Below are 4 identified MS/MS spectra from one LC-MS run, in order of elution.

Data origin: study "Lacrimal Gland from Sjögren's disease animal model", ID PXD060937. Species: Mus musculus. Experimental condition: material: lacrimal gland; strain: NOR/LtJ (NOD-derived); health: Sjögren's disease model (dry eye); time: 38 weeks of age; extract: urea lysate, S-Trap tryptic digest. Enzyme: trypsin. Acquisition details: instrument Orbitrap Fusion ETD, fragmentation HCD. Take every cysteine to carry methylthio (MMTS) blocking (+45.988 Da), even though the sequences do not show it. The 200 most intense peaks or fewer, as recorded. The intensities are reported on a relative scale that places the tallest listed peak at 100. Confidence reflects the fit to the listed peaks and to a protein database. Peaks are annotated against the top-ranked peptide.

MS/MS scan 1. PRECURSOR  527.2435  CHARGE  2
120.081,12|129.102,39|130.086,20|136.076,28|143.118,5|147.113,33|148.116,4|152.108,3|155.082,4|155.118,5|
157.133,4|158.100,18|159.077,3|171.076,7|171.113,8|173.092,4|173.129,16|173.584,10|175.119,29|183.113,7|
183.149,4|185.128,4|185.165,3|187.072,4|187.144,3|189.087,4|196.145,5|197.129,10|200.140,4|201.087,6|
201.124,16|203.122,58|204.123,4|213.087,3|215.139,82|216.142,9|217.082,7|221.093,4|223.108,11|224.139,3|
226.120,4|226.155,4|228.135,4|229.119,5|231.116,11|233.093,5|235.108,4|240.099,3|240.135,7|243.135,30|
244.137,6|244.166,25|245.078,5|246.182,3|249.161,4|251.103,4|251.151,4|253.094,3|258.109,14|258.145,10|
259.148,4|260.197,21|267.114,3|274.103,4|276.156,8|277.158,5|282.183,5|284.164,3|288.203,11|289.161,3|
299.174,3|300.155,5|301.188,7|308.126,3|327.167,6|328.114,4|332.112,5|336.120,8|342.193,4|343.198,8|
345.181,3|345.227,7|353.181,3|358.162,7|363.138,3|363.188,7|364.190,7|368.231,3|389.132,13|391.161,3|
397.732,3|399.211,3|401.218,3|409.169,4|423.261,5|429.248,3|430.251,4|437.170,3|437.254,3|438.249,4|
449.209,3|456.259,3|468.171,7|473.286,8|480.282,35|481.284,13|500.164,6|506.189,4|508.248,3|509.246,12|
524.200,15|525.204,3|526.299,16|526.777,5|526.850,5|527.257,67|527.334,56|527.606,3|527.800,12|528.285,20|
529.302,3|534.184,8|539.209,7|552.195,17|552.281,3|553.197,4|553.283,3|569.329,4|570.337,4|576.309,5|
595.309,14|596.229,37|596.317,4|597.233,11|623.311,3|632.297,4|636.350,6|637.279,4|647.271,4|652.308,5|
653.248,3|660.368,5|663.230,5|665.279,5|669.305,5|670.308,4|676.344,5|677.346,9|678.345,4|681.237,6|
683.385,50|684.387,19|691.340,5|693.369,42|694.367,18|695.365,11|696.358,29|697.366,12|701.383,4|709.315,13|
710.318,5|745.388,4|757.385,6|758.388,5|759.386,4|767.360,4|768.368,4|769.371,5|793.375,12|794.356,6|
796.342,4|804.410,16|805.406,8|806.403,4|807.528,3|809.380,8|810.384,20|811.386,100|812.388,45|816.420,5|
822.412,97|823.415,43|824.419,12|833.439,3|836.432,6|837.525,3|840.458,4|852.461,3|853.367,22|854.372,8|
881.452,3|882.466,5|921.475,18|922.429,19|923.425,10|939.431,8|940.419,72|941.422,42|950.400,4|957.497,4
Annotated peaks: 173.129 a2 | 175.119 y1 | 183.113 b2-H2O | 201.124 b2 | 240.135 b3-H2O | 258.145 b3 | 327.167 b4-H2O | 345.181 b4 | 468.171 y4 | 539.209 y5 | 596.229 y6 | 597.233 y6 iso1 | 709.315 y7 | 710.318 y7 iso1 | 796.342 y8 | 853.367 y9 | 854.372 y9 iso1
Best candidate: LSGSLGAGSCR (prob. 90%)
Formula: C40H72N14O15S2; Protein: Keratin, type I cytoskeletal 17 (Krt17, Q9QWL7); Species: Mus musculus; Precursor neutral mass: 1052.472 Da

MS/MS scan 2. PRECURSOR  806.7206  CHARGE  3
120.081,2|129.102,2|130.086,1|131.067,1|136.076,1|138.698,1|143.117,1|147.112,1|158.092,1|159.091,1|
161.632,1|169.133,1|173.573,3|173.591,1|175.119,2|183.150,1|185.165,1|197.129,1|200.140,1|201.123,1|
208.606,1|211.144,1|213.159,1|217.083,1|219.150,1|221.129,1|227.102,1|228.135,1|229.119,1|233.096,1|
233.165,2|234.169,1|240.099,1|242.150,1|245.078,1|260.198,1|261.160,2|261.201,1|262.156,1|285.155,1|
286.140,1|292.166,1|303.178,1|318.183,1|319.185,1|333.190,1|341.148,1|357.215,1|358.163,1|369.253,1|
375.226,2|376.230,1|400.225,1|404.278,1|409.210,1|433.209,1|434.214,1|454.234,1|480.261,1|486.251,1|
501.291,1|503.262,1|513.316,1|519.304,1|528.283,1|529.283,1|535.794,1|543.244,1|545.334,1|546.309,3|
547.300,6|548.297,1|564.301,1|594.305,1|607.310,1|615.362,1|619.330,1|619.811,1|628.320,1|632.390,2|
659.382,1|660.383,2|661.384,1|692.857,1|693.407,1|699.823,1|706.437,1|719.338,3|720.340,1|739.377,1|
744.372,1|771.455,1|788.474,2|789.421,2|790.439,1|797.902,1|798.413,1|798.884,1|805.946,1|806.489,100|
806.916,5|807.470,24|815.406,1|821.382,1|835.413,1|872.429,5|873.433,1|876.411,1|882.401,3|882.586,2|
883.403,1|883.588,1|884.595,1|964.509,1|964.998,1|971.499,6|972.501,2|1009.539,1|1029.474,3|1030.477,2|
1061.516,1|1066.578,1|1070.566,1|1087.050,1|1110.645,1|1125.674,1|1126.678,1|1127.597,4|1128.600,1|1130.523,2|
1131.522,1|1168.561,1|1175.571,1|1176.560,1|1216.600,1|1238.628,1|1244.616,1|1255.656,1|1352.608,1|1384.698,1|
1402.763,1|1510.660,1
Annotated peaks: 120.081 imm(F) | 136.076 imm(Y) | 158.092 y1-NH3 | 175.119 y1 | 292.166 b2 | 409.210 b7-H2O(2+) | 503.262 y4 | 719.338 y6 | 720.340 y6 iso1 | 835.413 b7 | 882.401 y7 | 883.403 y7 iso1 | 1029.474 y8 | 1030.477 y8 iso1 | 1061.516 b9 | 1130.523 y9 | 1131.522 y9 iso1 | 1175.571 b10
Best candidate: YKLVDESPENLTFYSENVDR (prob. 99%)
Formula: C107H160N26O38; Protein: Odorant-binding protein 1a (Obp1a, Q9D3H2); Species: Mus musculus; Precursor neutral mass: 2417.140 Da

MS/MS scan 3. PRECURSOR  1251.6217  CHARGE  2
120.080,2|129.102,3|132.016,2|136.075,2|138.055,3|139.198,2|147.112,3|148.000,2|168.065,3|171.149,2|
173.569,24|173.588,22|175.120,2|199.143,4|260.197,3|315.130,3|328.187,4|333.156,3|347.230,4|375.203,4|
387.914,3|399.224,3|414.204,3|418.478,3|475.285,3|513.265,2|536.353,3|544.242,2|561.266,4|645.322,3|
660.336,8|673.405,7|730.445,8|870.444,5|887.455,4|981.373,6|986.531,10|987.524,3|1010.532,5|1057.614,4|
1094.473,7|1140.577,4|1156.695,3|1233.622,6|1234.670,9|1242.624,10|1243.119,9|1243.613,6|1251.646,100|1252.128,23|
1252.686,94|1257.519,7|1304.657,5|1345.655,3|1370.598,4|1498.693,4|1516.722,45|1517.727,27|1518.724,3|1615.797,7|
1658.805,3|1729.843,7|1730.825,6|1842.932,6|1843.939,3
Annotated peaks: 120.080 imm(F) | 129.102 y1-H2O | 136.075 imm(Y) | 147.112 y1 | 171.149 a2 | 199.143 b2 | 260.197 y2 | 315.130 int. EAN | 328.187 b3 | 333.156 int. ANF | 375.203 int. NFL | 399.224 b4 | 513.265 b5 | 536.353 y4 | 660.336 b6 | 673.405 y5 | 870.444 b8-NH3 | 887.455 b8 | 986.531 b9 | 1010.532 y8 | 1242.624 precursor-H2O(2+) | 1243.119 precursor-H2O(2+) iso1 | 1243.613 precursor-H2O(2+) iso2 | 1304.657 y10 | 1498.693 y12-H2O | 1516.722 y12 | 1517.727 y12 iso1 | 1518.724 y12 iso2 | 1615.797 y13 | 1729.843 y14 | 1842.932 y15 | 1843.939 y15 iso1
Best candidate: VVEANFLNVPDMYSSYHLYLK (prob. 99%)
Formula: C117H172N26O33S; Protein: Carbonic anhydrase 6 (Car6, Q80YB7); Species: Mus musculus; Precursor neutral mass: 2501.229 Da

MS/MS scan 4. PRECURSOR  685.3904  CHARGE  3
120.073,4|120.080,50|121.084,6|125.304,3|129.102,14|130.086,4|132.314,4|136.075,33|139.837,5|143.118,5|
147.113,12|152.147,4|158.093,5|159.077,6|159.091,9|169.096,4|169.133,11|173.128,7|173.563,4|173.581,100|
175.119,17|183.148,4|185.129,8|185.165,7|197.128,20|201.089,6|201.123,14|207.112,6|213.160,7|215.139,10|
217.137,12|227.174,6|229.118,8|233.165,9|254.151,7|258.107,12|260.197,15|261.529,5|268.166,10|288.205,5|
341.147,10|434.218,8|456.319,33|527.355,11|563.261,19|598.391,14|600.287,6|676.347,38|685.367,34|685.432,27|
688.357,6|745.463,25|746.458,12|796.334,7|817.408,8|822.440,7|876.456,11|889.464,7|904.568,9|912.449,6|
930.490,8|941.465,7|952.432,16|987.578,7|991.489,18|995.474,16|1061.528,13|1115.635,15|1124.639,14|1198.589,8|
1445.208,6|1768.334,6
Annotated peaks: 120.080 imm(F) | 121.084 imm(F) iso1 | 129.102 y1-H2O | 130.086 y1-NH3 | 147.113 y1 | 201.089 b2 | 260.197 y2 | 268.166 int. PVA | 341.147 b4-H2O | 456.319 y4 | 527.355 y5 | 598.391 y6 | 745.463 y7 | 822.440 b9-H2O | 987.578 y9 | 1115.635 y10
Best candidate: EAASPVAITVQELFAAPVLK (prob. 90%)
Formula: C95H156N22O28; Protein: Fc receptor-like A (Fcrla, Q920A9); Species: Mus musculus; Precursor neutral mass: 2053.149 Da
Likely interfering peptide: APMEFGYVGIDSILEQMR (3+), giving 169.096 b2 | 175.119 y1 | 434.218 y3 | 563.261 y4 | 676.347 y5 | 796.334 b7 | 876.456 y7 | 991.489 y8